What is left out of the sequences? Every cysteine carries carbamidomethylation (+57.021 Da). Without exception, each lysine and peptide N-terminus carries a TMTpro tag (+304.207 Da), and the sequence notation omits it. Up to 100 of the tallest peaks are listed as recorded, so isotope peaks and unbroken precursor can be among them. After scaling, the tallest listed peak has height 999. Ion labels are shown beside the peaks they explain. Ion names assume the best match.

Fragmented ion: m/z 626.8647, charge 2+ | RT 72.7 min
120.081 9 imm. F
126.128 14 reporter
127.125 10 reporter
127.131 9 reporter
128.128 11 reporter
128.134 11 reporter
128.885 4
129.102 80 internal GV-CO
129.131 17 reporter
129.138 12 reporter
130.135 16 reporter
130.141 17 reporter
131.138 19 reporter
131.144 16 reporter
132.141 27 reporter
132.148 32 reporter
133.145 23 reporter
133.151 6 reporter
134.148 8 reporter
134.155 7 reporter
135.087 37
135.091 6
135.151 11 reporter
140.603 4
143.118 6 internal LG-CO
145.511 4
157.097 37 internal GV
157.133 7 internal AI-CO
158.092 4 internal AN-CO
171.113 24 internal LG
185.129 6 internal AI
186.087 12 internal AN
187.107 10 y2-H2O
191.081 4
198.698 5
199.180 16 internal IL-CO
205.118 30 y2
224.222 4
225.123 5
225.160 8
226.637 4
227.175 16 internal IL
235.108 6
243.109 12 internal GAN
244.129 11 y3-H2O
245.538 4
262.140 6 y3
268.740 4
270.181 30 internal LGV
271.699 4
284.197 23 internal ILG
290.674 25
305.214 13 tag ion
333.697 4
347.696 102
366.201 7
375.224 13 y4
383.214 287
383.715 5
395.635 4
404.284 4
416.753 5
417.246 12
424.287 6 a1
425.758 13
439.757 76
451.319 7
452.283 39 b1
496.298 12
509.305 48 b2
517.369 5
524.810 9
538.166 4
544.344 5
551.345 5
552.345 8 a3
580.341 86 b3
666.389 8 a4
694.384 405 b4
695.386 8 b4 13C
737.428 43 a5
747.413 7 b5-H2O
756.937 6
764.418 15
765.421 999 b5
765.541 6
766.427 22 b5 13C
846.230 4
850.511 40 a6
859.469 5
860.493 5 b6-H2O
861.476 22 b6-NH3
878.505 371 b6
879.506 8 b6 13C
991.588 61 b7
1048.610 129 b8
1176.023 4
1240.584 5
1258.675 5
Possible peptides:
  FGANAILGVS	99%
Modifications: only the fixed ones
Backbone bonds with an ion: 8 of 9
Precursor neutral mass: 1251.715 Da
Specificity: one end was not made by the enzyme
Order not shown by the fragments: V9-S10

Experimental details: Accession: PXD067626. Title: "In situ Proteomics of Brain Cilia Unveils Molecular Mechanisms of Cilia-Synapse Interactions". The biological source of the sample is Mus musculus. The sample: extract: streptavidin-enriched biotinylated proteins; fraction: fraction 9. Proteolysis was carried out with trypsin. Ion dissociation was performed by HCD.